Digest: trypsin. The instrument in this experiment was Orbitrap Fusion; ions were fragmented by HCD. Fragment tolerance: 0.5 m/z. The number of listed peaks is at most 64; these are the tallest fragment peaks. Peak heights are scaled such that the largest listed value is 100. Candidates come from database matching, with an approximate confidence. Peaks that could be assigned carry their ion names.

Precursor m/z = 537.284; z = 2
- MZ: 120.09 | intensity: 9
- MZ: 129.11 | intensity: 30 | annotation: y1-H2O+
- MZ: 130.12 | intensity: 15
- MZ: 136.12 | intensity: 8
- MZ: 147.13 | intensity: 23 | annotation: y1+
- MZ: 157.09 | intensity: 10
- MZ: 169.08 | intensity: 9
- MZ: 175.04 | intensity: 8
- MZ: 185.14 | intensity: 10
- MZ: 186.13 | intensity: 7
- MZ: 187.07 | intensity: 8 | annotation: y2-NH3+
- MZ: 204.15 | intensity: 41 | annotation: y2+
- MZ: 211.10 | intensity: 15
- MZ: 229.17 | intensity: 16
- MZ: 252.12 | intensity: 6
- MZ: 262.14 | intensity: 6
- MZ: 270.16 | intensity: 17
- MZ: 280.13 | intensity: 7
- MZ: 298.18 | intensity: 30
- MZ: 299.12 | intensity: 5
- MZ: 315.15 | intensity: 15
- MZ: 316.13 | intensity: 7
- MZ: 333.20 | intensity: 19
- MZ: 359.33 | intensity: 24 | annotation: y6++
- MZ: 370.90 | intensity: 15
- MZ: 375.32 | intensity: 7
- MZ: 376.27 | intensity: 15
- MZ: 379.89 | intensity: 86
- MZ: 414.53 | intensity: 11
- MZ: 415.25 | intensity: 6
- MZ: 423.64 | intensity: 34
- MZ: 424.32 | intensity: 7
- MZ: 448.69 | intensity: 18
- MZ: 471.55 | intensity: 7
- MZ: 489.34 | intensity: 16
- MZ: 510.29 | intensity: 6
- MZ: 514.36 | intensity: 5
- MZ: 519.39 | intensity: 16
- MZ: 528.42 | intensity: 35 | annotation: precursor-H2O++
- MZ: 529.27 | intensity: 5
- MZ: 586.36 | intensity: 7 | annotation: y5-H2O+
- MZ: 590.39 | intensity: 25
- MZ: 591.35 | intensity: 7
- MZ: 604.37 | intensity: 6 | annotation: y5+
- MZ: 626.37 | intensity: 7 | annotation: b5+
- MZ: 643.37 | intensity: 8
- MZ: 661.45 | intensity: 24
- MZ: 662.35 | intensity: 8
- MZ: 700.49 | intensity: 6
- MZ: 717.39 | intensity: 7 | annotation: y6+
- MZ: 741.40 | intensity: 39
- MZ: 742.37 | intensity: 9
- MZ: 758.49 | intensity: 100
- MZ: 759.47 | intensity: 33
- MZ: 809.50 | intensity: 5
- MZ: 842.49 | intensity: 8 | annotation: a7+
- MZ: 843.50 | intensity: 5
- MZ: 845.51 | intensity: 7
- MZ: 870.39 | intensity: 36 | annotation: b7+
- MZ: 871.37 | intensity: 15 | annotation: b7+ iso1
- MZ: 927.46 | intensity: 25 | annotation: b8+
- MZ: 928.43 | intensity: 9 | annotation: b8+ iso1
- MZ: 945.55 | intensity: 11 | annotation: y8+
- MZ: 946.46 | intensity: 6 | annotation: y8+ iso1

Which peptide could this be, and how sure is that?
* QEVIREDGK, 90%
* QEVIRDEGK, 5%
Two adjacent residues could be the other way round.

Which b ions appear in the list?
b5, b7 and b8.

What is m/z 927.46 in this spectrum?
The identity of the m/z 927.46 peak is b8+: the first 8 residues (QEVIREDG), charge 1+.

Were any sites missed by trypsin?
1, located after R5.

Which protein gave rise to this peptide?
Titin (TTN, Q8WZ42), residues 4888 to 4896.